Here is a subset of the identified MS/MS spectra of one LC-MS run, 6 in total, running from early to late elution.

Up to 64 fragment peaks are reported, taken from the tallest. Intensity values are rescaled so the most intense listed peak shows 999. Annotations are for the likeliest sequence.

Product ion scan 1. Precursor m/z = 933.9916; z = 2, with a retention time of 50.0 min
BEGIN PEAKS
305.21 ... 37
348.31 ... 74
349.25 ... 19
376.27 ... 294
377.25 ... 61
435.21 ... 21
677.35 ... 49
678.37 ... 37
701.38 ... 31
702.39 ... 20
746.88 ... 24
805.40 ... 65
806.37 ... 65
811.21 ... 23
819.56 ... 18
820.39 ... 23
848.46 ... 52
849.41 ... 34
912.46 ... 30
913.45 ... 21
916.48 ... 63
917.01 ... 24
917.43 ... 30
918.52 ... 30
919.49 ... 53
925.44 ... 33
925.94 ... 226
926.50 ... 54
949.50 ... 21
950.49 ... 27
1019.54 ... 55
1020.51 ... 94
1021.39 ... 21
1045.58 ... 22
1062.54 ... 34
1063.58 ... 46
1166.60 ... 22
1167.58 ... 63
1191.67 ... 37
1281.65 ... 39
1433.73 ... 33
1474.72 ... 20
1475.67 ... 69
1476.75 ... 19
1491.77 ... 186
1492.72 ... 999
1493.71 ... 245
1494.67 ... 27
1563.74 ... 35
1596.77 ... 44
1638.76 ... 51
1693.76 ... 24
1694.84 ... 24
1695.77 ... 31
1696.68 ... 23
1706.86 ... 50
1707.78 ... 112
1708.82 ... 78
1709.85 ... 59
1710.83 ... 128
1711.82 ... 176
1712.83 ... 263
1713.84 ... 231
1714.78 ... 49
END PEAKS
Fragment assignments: 435.21 y3 +YPR | 677.35 y5 +NQ | 805.40 y6 +Q | 918.52 y7 +I | 1019.54 y8 +T | 1166.60 y9 +F | 1491.77 y12 +PNN | 376.27 b1 +[TMTpro]-A | 701.38 b4 +PNN | 848.46 b5 +F | 949.50 b6 +T | 1062.54 b7 +I | 1474.72 y12-NH3 | 1045.58 b7-NH3 | 348.31 a1 | 820.39 a5 | 925.94 parent-NH3(2+) | 377.25 b1 iso1 | 849.41 b5 iso1
Plausible peptides:
  [TMTpro]-APNNFTIQNQYPR (99%)
Modifications: a TMTpro tag on the N-terminus
Taxon: Homo sapiens
Precursor neutral mass: 1865.969 Da

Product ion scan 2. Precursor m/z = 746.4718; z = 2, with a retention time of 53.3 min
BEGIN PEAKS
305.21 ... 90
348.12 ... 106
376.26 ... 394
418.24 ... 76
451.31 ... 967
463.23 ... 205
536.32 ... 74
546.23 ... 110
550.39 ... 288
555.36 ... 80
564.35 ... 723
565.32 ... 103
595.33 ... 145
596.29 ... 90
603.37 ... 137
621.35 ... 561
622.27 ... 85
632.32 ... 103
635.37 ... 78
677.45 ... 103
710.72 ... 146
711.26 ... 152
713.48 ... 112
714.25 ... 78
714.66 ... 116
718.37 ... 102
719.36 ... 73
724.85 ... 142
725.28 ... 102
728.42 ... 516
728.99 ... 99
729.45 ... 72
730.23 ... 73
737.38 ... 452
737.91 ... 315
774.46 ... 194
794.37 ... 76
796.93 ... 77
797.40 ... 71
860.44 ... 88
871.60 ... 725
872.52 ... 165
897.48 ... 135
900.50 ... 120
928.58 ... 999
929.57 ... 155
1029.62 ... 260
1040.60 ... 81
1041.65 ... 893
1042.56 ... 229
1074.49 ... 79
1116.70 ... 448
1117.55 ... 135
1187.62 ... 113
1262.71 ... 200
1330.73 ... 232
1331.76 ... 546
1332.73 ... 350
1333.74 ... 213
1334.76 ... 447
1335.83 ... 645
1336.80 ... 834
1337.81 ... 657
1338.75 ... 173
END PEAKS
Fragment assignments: 451.31 y1 +K[TMTpro] | 677.45 y3 +LI | 774.46 y4 +P | 871.60 y5 +P | 928.58 y6 +G | 1029.62 y7 +T | 1116.70 y8 +S | 376.26 b1 +[TMTpro]-A | 463.23 b2 +S | 621.35 b4 +TG | 718.37 b5 +P | 1041.65 b8 +PLI | 546.23 b3-H2O | 603.37 b4-H2O | 797.40 b6-H2O | 348.12 a1 | 536.32 a3 | 900.50 a7 | 564.35 b3 or y2 | 737.38 parent-H2O(2+) | 622.27 b4 iso1 | 872.52 y5 iso1 | 929.57 y6 iso1 | 1042.56 b8 iso1 | 1117.55 y8 iso1
Plausible peptides:
  [TMTpro]-ASTGPPLIK[TMTpro] (99%)
Modifications: a TMTpro tag on the N-terminus and a TMTpro tag on K9
Taxon: Homo sapiens
Precursor neutral mass: 1490.929 Da

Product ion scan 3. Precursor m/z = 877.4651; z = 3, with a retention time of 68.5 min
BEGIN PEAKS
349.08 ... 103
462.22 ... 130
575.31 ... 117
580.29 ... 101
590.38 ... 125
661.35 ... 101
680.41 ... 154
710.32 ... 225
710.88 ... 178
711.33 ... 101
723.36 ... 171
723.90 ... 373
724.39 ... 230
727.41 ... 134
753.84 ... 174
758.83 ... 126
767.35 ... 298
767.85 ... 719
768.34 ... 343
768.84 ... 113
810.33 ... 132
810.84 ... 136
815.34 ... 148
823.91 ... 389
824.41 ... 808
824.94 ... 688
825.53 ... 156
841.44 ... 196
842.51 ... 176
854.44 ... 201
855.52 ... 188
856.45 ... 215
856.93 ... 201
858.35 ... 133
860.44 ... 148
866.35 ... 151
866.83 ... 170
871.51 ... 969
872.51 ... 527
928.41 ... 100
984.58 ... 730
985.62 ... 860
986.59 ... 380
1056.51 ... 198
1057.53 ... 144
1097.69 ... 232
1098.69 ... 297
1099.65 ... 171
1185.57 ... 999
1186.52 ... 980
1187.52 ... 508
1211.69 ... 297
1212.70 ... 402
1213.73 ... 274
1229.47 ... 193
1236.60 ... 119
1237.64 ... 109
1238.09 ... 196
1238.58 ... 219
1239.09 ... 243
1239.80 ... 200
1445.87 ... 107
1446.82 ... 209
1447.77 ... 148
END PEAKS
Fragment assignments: 590.38 y5 | 661.35 y6 +A | 871.51 y8 +PL | 984.58 y9 +L | 1097.69 y10 +I | 1211.69 y11 +N | 1445.87 y13 +PH | 723.90 y13(2+) | 580.29 b3 +[TMTpro]-SST | 727.41 b4 +F | 841.44 b5 +N | 928.41 b6 +S | 1056.51 b7 +Q | 1185.57 b8 +E | 710.32 b10(2+) +PH | 767.85 b11(2+) +N | 823.91 b12(2+) +I | 985.62 b15(2+) +LPL | 854.44 y8-NH3 | 872.51 y8 iso1 | 1057.53 b7 iso1
Plausible peptides:
  [TMTpro]-SSTFNSQEPHNILPLASSQIR (99%)
Modifications: a TMTpro tag on the N-terminus
Taxon: Homo sapiens
Precursor neutral mass: 2629.373 Da

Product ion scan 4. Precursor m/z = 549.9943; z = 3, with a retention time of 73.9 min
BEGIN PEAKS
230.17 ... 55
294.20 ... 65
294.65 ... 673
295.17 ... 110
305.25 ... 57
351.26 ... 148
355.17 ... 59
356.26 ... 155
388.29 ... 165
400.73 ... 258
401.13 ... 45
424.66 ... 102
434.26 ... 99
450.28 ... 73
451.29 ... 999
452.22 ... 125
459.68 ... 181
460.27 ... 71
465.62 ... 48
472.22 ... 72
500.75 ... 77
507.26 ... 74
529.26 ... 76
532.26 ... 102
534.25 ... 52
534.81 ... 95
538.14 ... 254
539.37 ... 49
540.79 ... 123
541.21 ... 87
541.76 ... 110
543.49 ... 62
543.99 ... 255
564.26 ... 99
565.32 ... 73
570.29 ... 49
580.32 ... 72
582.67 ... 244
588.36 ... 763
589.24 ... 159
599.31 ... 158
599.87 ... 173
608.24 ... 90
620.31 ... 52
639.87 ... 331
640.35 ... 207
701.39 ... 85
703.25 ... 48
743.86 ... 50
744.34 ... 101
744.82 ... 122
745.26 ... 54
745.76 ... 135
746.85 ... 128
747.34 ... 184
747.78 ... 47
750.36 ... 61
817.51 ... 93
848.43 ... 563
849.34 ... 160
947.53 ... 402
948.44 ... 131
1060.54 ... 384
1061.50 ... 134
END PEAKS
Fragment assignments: 451.29 y1 +K[TMTpro] | 588.36 y2 +H | 294.65 y2(2+) | 701.39 y3 +I | 351.26 y3(2+) | 400.73 y4(2+) +V | 608.24 y7(2+) +WID | 434.26 b1 +[TMTpro]-E | 620.31 b2 +W | 848.43 b4 +ID | 424.66 b4(2+) | 947.53 b5 +V | 1060.54 b6 +I | 570.29 y2-H2O | 543.99 parent-H2O(3+) | 452.22 y1 iso1 | 589.24 y2 iso1 | 849.34 b4 iso1 | 948.44 b5 iso1 | 1061.50 b6 iso1
Plausible peptides:
  [TMTpro]-EWIDVIHK[TMTpro] (99%)
Modifications: a TMTpro tag on the N-terminus and a TMTpro tag on K8
Taxon: Homo sapiens
Precursor neutral mass: 1646.961 Da

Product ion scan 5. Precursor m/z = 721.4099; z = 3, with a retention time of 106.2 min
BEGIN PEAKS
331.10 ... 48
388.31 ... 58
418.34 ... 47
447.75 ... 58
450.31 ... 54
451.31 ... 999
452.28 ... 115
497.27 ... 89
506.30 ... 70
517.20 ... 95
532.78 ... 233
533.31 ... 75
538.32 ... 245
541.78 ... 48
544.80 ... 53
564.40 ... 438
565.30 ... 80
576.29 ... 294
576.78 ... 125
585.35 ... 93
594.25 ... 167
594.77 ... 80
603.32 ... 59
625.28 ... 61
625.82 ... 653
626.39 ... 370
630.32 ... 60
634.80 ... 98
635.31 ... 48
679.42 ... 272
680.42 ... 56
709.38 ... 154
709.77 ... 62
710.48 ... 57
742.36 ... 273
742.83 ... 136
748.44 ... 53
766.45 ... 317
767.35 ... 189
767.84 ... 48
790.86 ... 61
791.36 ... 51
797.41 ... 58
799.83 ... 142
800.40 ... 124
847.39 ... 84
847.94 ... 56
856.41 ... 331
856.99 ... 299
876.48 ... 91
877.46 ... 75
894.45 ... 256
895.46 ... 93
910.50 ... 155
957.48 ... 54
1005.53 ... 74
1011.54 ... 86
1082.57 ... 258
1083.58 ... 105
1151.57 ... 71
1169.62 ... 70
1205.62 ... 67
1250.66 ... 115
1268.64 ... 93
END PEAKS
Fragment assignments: 451.31 y1 +K[TMTpro] | 564.40 y2 +L | 679.42 y3 +D | 766.45 y4 +S | 894.45 y5 +Q | 447.75 y5(2+) | 497.27 y6(2+) +V | 418.34 b1 +[TMTpro]-I | 797.41 b4 +YES | 910.50 b5 +L | 1011.54 b6 +T | 1082.57 b7 +A | 541.78 b7(2+) | 1169.62 b8 +S | 585.35 b8(2+) | 1268.64 b9 +V | 634.80 b9(2+) | 742.36 b11(2+) +QS | 799.83 b12(2+) +D | 856.41 b13(2+) +L | 748.44 y4-H2O | 876.48 y5-H2O | 1250.66 b9-H2O | 625.82 b9-H2O(2+) | 790.86 b12-H2O(2+) | 847.39 b13-H2O(2+) | 576.29 y8(2+) or b8-H2O(2+) | 452.28 y1 iso1 | 565.30 y2 iso1 | 680.42 y3 iso1 | 767.35 y4 iso1 | 895.46 y5 iso1 | 1083.58 b7 iso1
Plausible peptides:
  [TMTpro]-IYESLTASVQSDLK[TMTpro] (99%)
Modifications: a TMTpro tag on the N-terminus and a TMTpro tag on K14
Taxon: Homo sapiens
Precursor neutral mass: 2161.208 Da

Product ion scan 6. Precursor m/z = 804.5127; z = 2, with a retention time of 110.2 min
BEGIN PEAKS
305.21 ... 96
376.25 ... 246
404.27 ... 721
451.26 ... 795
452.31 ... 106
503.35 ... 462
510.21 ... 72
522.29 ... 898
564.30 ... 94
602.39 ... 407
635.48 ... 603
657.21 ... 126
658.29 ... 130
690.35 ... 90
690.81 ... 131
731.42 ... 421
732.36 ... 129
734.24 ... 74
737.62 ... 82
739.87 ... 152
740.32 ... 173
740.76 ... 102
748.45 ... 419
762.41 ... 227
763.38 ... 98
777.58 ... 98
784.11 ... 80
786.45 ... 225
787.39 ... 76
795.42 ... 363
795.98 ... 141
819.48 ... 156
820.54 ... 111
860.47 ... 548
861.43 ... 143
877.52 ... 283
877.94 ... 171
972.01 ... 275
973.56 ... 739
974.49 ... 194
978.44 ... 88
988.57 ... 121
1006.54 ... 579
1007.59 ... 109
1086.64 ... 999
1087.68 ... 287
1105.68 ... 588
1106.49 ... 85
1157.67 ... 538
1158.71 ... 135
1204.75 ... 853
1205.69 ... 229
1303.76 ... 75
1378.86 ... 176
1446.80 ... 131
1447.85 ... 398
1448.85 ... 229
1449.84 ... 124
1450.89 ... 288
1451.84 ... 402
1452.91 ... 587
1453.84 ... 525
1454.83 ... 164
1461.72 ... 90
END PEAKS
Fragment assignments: 451.26 y1 +K[TMTpro] | 522.29 y2 +A | 635.48 y3 +L | 748.45 y4 +L | 877.52 y5 +E | 1006.54 y6 +E | 1105.68 y7 +V | 1204.75 y8 +V | 404.27 b1 +[TMTpro]-V | 503.35 b2 +V | 602.39 b3 +V | 731.42 b4 +E | 860.47 b5 +E | 973.56 b6 +L | 1086.64 b7 +L | 1157.67 b8 +A | 988.57 y6-H2O | 376.25 a1 | 795.42 parent-H2O(2+) | 452.31 y1 iso1 | 732.36 b4 iso1 | 861.43 b5 iso1 | 974.49 b6 iso1 | 1007.59 y6 iso1 | 1106.49 y7 iso1 | 1158.71 b8 iso1 | 1205.69 y8 iso1
Plausible peptides:
  [TMTpro]-VVVEELLAK[TMTpro] (99%)
Modifications: a TMTpro tag on the N-terminus and a TMTpro tag on K9
Taxon: Homo sapiens
Precursor neutral mass: 1607.011 Da

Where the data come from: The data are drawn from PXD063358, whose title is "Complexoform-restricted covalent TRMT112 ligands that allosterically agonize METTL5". Organism: Homo sapiens. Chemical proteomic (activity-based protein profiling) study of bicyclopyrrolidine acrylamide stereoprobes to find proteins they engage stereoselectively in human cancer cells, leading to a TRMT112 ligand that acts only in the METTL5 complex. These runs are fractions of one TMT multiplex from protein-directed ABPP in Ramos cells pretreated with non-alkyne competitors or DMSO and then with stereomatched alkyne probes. The digestion used trypsin. Fragmentation | CID. Fragment masses are of low resolution, good to about 0.5 m/z.